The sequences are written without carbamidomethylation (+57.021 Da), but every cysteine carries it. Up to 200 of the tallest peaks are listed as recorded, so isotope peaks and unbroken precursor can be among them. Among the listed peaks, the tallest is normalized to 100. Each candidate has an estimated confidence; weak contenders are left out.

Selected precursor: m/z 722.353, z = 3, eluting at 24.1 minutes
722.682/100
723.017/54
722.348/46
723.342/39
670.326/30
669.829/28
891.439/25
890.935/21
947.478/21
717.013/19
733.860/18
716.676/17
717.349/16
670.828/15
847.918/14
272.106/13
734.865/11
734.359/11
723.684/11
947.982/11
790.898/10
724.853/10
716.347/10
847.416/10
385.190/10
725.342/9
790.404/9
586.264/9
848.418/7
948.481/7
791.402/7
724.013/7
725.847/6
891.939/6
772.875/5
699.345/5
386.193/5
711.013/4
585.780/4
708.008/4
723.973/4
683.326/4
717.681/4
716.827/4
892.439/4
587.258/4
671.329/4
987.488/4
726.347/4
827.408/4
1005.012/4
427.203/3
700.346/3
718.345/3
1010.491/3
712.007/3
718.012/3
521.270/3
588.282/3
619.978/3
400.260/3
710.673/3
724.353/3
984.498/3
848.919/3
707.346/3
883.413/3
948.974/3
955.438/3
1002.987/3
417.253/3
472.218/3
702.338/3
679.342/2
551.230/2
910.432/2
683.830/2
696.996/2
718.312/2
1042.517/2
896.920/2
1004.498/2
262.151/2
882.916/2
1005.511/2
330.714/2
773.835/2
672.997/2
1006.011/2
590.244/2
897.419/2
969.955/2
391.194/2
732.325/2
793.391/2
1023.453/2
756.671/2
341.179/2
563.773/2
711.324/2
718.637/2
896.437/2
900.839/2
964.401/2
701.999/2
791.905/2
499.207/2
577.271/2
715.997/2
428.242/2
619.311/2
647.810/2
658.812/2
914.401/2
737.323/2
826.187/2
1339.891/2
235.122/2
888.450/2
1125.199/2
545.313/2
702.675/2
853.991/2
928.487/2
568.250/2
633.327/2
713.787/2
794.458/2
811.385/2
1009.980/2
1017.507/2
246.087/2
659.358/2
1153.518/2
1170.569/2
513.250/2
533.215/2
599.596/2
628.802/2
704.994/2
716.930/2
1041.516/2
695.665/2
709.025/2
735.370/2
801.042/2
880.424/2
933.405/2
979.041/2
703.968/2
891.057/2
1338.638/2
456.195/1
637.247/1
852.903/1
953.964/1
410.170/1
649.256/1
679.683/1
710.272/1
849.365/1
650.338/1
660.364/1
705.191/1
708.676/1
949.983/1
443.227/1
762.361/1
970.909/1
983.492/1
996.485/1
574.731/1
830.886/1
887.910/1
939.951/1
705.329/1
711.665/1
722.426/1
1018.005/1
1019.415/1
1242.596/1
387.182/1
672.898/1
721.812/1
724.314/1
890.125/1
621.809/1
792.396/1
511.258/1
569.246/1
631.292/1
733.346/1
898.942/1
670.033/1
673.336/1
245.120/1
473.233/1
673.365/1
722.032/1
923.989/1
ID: [Delta:H(2)C(2)]-MNLSNLQPAEGSTHNQNKR (confidence 0.85)
Modified residues: an acetaldehyde adduct on the N-terminus
Calculated mass: 2164.0443 Da
Explained intensity: 46%
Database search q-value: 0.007
Annotated peaks: 417.253 = y(3), 545.313 = y(4), 659.358 = y(5), 984.498 = y(8), 1041.516 = y(9), 521.270 = y(9)++, 1170.569 = y(10), 585.780 = y(10)++, 1338.638 = y(12), 669.829 = y(12)++, 733.860 = y(13)++, 790.404 = y(14)++, 847.416 = y(15)++, 890.935 = y(16)++, 947.478 = y(17)++, 1004.498 = y(18)++, 272.106 = b(2), 385.190 = b(3), 472.218 = b(4), 586.264 = b(5), 699.345 = b(6), 827.408 = b(7), 880.424 = y(7)-NH3, 1153.518 = y(10)-NH3, 577.271 = y(10)-NH3++, 724.853 = y(13)-H2O++, 725.342 = y(13)-NH3++, 568.250 = b(5)-H2O, 716.347 = p-H2O+++, 716.676 = p-NH3+++, 443.227 = int. SNLQ, 386.193 = b(3) isotope, 660.364 = y(5) isotope, 670.326 = y(12)++ isotope, 670.828 = y(12)++ 2nd isotope, 671.329 = y(12)++ 3rd isotope, 700.346 = b(6) isotope, 717.013 = p-NH3+++ isotope, 717.349 = p-NH3+++ 2nd isotope, 717.681 = p-NH3+++ 3rd isotope, 725.847 = y(13)-NH3++ isotope, 726.347 = y(13)-NH3++ 2nd isotope, 734.359 = y(13)++ isotope, 734.865 = y(13)++ 2nd isotope, 735.370 = y(13)++ 3rd isotope, 790.898 = y(14)++ isotope, 791.402 = y(14)++ 2nd isotope, 791.905 = y(14)++ 3rd isotope, 847.918 = y(15)++ isotope, 848.418 = y(15)++ 2nd isotope, 848.919 = y(15)++ 3rd isotope, 891.439 = y(16)++ isotope, 891.939 = y(16)++ 2nd isotope, 892.439 = y(16)++ 3rd isotope, 947.982 = y(17)++ isotope, 948.481 = y(17)++ 2nd isotope, 948.974 = y(17)++ 3rd isotope

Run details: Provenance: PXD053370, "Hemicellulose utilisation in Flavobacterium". The sample comes from Flavobacterium sp. F52. Conditions of this sample: strain: DSM2064 (UW101); material: whole cells; medium: minimal A medium with xyloglucan. The protein sample was treated with trypsin for digestion. The peptides were measured on Orbitrap Fusion.